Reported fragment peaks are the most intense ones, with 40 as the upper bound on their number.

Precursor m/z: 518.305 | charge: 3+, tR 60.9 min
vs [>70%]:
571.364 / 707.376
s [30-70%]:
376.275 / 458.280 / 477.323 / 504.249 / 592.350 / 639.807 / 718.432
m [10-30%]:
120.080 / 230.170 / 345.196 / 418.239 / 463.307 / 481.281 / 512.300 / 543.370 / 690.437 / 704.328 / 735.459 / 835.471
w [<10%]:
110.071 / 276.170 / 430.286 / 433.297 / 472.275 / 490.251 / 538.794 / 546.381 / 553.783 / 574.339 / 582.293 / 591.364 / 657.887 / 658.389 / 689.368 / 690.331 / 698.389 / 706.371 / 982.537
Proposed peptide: DLLFK[TMT6plex]DDTK[TMT6plex] 0.98
Modifications: a TMT 6/10/11-plex tag on K5 and a TMT 6/10/11-plex tag on K9; Molecular formula: C65[13C]8H119N13[15N]2O21; Theoretical neutral mass: 1551.8914 Da; Matched intensity: 38%; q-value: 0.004; Protein's organism: Felis catus; Residues whose order the peaks leave open: D1-K5
Peak assignments: 120.080 = imm(F), 230.170 = whole tag, 376.275 = y1, 472.275 = b6-H2O++, 477.323 = y2, 481.281 = b6++, 512.300 = p-H2O+++, 538.794 = b7++, 574.339 = y3-H2O, 592.350 = y3, 689.368 = y4-H2O, 707.376 = y4

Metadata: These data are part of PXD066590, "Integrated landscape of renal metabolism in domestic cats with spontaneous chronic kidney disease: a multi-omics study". Taxonomy: Felis catus. Conditions of this sample: material: kidney medulla. The proteins were cleaved with trypsin. Measurements were performed with Orbitrap Fusion Lumos as the instrument.